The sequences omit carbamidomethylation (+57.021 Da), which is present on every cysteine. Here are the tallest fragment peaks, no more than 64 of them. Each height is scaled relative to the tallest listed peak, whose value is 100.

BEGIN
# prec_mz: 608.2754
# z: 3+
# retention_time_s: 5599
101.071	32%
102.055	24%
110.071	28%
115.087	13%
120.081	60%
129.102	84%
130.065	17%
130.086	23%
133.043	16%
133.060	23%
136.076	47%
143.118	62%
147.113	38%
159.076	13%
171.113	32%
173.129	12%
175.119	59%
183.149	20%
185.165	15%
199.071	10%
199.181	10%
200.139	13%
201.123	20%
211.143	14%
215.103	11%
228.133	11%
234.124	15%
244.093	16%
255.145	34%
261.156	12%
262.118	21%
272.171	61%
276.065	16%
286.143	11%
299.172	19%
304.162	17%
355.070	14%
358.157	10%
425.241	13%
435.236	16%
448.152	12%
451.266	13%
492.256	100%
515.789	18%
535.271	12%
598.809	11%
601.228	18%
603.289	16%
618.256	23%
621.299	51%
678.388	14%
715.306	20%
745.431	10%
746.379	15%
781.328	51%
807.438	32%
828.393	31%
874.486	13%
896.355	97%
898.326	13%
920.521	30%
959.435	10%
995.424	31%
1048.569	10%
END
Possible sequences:
1) GIGM(ox)NEPLVDCEGYPR (almost certain)
Mods: oxidation on M4 | Theoretical neutral mass: 1821.8026 Da | Mass error: +1.0 ppm | Matched intensity: 56% | Species: Homo sapiens | Stretches of unproven order: G1-I2, M4-E6
Annotated peaks: 102.055: immonium E, 133.043: immonium C(cam), 136.076: immonium Y, 143.118: a2, 171.113: b2, 175.119: y1, 183.149: internal-PL-CO, 200.139: a3, 211.143: internal-PL, 215.103: internal-VD, 228.133: b3, 244.093: internal-NE, 255.145: y2-NH3, 272.171: y2, 276.065: internal-DC, 425.241: internal-PLVD, 435.236: y3, 448.152: internal-GM(ox)NE, 492.256: y4, 601.228: b6-NH3, 603.289: y10 2+, 618.256: b6, 621.299: y5, 715.306: b7, 781.328: y6, 828.393: b8, 896.355: y7, 995.424: y8

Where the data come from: The sample derives from Homo sapiens. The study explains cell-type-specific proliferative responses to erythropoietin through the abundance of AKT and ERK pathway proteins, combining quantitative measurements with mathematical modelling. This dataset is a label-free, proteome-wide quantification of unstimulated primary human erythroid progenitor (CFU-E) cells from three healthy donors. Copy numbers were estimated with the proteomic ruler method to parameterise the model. Experimental condition: strain: primary erythroid progenitor (CFU-E) cells; material: whole cell lysate; clinical group: healthy donor; treatment: unstimulated, growth factor deprived; method: label-free LC-MS/MS, Q Exactive. Digestion was done with trypsin. Ions fragmented via HCD.